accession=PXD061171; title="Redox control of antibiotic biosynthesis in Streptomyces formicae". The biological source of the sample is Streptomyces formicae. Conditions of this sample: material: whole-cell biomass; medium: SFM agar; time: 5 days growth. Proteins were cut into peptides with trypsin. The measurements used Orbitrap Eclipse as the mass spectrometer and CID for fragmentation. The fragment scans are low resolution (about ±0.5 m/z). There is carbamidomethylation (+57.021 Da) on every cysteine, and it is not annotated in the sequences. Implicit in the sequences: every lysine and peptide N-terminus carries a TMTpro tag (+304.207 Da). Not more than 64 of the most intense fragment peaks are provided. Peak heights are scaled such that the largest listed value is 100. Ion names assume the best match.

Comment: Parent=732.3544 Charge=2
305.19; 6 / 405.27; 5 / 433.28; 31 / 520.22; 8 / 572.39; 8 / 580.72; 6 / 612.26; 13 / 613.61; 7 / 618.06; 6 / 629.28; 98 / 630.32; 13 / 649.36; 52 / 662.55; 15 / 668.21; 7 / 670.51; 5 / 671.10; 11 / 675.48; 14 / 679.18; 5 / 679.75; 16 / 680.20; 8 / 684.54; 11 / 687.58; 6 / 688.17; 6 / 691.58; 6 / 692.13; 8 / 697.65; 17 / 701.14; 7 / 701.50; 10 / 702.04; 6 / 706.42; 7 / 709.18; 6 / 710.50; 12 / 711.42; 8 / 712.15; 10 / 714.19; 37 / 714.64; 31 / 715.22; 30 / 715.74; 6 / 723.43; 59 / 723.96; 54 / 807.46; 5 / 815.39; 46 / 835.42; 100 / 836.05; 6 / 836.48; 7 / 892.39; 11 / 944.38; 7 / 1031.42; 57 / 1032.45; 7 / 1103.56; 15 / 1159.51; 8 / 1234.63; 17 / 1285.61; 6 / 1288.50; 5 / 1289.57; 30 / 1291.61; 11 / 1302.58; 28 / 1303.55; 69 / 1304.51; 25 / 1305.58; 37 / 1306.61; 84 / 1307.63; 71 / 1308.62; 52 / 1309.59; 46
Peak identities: 572.39 is y5, 629.28 is y6, 815.39 is y8, 944.38 is y9, 1031.42 is y10, 433.28 is b1, 520.22 is b2, 649.36 is b3, 706.42 is b4, 835.42 is b5, 892.39 is b6, 1103.56 is b8, 1289.57 is b10, 612.26 is y6-NH3, 405.27 is a1, 807.46 is a5, 723.43 is p-H2O++, 630.32 is y6 isotope, 1032.45 is y10 isotope
Leading candidate: QSEGEGPNGER, 0.99
Modified residues: only the fixed ones
Elemental formula: C52[13C]7H95N17[15N]2O24
Theoretical neutral mass: 1462.6973 Da
Share of listed intensity explained: 40%
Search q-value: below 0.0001
Protein's organism: Streptomyces formicae
Observed mass: 1462.694 Da
Residues the ladder does not order: P7-N8, G9-E10